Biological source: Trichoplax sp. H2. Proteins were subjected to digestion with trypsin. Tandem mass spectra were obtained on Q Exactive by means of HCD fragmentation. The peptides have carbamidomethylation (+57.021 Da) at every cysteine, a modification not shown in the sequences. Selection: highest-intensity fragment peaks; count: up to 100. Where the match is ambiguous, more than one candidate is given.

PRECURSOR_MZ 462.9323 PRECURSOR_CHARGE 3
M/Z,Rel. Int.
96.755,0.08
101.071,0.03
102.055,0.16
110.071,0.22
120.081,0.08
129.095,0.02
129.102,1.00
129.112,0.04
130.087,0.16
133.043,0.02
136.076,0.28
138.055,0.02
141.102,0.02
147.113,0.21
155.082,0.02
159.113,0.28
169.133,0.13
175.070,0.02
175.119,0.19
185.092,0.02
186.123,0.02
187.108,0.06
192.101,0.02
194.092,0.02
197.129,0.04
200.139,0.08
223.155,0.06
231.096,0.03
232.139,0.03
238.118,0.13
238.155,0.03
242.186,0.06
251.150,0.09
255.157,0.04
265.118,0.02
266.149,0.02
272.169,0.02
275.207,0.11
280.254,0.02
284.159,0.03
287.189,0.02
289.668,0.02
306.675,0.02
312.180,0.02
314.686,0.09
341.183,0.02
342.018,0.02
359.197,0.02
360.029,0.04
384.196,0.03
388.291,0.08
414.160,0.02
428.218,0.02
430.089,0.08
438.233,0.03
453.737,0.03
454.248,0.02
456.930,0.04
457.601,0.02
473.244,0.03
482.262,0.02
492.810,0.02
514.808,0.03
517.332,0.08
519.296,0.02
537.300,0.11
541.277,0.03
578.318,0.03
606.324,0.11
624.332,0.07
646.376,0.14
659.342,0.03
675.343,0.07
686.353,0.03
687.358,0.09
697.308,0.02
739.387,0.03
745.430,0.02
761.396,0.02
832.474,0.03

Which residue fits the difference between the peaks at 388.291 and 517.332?
Difference 129.041, in line with glutamate (E) (residue mass 129.043).

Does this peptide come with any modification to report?
No reportable modification.

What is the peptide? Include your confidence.
ETKPVSVEEIKK, probability 99%

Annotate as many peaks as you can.
a1 102.055; y1-H2O 129.102; y1-NH3 130.087; y1 147.113; b2 231.096; PVS-H2O internal 266.149; y2 275.207; PVS internal 284.159; y5-H2O(2+) 314.686; b3-H2O 341.183; b3 359.197; y3 388.291; b4-H2O 438.233; prec-H2O(3+) 456.930; y9(2+) 514.808; y4 517.332; b5-H2O 537.300; b6-H2O 624.332; y5 646.376; y7 832.474

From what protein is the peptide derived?
PID domain-containing protein (TRIADDRAFT_58883, B3S3X8, Trichoplax adhaerens), residues 223 to 234.